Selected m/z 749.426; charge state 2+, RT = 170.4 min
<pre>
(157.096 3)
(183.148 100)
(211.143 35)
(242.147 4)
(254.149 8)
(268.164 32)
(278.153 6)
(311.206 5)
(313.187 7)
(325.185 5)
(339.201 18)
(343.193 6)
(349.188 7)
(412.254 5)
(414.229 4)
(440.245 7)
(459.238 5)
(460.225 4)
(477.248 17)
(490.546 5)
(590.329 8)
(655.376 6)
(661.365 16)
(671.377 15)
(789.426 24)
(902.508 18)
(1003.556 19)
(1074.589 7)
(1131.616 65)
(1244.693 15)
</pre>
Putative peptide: GVPIAATVQAIQAMK (confident)
Chemical formula: C66H116N18O19S; Calculated mass: 1496.8385 Da; Bond coverage: 9 of 14; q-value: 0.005; Peptide ends: one end was not made by the enzyme; Residues whose order the peaks leave open: G1-V2, A5-V8, M14-K15
Fragment assignments:
y2 +MK: 278.15
y3 +A: 349.19
y4 +Q: 477.25
y5 +I: 590.33
y6 +A: 661.37
y7 +Q: 789.43
y11: 1131.62
y12 +I: 1244.69
y13++ +P: 671.38
b2 +GV: 157.10
b3 +P: 254.15
y4-H2O: 459.24
y4-NH3: 460.23
internal-QAI: 313.19
internal-VQAI: 412.25

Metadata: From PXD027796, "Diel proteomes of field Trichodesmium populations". Proteins were proteolysed with trypsin. Tandem mass spectra were obtained on Q Exactive HF.